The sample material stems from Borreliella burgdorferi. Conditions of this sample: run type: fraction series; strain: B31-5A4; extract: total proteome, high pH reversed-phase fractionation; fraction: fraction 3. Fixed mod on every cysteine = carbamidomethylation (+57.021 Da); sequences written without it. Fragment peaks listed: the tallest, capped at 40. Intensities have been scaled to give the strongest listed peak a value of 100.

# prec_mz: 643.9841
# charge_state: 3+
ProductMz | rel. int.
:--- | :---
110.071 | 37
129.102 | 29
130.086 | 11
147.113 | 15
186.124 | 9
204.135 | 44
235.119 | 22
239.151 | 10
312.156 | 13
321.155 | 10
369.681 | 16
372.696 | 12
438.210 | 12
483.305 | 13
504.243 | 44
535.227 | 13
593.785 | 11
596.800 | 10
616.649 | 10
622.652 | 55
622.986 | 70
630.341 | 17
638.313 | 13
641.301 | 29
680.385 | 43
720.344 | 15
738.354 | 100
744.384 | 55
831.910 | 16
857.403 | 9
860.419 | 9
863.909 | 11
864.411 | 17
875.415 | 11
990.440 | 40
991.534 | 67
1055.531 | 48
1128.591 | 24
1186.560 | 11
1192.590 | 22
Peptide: VRGVAM[Oxidation]NPVDHPHGGGEGK
Confidence: confident, 99%
Calculated mass: 1928.9275 Da; Explained intensity: 97%; Bonds covered: 10 of 18; Precursor neutral mass: 1928.930 Da; Order not shown by the fragments: V1-A5, P8-V9, G14-E17
Fragment annotation: y8 at 738.354; p-CH4SO 3+ isotope at 622.986; b10-CH4SO at 991.534; b7 at 744.384; p-CH4SO 3+ at 622.652; b10 at 1055.531; y2 at 204.135; y6 at 504.243; b7-CH4SO at 680.385; y10 at 990.440; imm(H) at 110.071; y7 at 641.301; y1-H2O at 129.102; b11-CH4SO at 1128.591; b11 at 1192.590; internal HP at 235.119; b17 2+ isotope at 864.411; b6 at 630.341; y8 2+ at 369.681; y1 at 147.113; y8-H2O at 720.344; internal PHGGGE at 535.227; b5 at 483.305; p-NH3 3+ at 638.313; internal PVD at 312.156; b7 2+ at 372.696; y9 2+ at 438.210; y9 at 875.415; y12 at 1186.560; b17 2+ at 863.909; y1-NH3 at 130.086; y12 2+ at 593.785; b11 2+ at 596.800; b2-NH3 at 239.151; y7 2+ at 321.155; y2-H2O at 186.124; y9-H2O at 857.403